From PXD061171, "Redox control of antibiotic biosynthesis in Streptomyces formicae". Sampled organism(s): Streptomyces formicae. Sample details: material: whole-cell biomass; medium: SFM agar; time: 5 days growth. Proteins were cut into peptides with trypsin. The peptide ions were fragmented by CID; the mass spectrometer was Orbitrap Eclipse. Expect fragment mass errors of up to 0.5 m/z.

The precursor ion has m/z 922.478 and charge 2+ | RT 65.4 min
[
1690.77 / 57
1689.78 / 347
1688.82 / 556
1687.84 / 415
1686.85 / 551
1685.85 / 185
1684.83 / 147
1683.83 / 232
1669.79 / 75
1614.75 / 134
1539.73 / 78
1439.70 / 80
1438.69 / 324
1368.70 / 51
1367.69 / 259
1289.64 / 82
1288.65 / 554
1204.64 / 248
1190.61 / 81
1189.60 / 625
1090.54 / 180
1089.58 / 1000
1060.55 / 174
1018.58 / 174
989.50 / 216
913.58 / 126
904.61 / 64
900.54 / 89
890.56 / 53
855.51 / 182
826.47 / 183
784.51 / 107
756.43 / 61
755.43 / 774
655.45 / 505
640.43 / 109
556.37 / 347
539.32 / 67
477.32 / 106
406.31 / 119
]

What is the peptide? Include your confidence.
(tmtpro)-TAYDAYAEVPNVAR
ID confidence: very high
Alternative assignments: -

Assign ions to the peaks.
y5: 556.37
y6: 655.45
y7: 784.51
y8: 855.51
y9: 1018.58
y10: 1089.58
y11: 1204.64
y12: 1367.69
y13: 1438.69
b1: 406.31
b2: 477.32
b3: 640.43
b4: 755.43
b5: 826.47
b6: 989.50
b7: 1060.55
b8: 1189.60
b9: 1288.65
b13: 1669.79
y5-NH3: 539.32
p-H2O 2+: 913.58
b4 isotope: 756.43
y10 isotope: 1090.54
b8 isotope: 1190.61
b9 isotope: 1289.64
y13 isotope: 1439.70

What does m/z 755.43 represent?
At m/z 755.43 the ion is b4, which denotes the first 4 residues (TAYD), charge 1+.

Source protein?
Acyl-CoA dehydrogenase (KY5_7969, A0A291QN75), residues 439 to 452.